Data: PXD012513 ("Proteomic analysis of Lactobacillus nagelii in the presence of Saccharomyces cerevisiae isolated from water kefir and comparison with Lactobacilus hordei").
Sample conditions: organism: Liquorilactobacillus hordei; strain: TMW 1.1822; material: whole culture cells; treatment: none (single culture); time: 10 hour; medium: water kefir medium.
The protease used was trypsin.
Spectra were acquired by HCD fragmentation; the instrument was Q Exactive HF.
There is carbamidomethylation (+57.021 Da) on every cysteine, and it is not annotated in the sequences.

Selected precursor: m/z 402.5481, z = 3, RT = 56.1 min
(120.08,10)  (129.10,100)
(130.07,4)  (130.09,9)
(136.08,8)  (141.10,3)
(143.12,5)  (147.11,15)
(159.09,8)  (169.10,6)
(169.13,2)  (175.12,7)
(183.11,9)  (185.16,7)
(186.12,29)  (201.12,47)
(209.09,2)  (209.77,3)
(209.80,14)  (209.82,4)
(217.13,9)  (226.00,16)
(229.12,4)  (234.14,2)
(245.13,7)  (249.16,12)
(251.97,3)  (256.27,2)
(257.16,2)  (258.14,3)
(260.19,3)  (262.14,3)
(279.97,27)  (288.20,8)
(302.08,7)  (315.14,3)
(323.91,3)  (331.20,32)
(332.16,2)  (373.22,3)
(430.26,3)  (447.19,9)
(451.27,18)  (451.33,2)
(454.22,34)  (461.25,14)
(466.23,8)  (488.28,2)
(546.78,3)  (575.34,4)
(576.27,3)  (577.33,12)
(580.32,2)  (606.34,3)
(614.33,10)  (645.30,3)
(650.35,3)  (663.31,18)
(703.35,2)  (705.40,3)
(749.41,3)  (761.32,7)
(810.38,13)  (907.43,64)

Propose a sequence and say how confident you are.
1) IGKPFSDWQK, probability 99%

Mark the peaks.
immonium F 120.08, y1-H2O 129.10, y1-NH3 130.09, b3-H2O 2+ 141.10, a2 143.12, y1 147.11, immonium W 159.09, y2-H2O 257.16, y2-NH3 258.14, y5 2+ 332.16, int PFSD 447.19, y7 2+ 454.22, y3 461.25, y9 2+ 546.78, y4 576.27, y5-H2O 645.30, y5 663.31, y6 810.38, y7 907.43

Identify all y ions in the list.
y1, y3, y4, y5, y6, y7 and y9.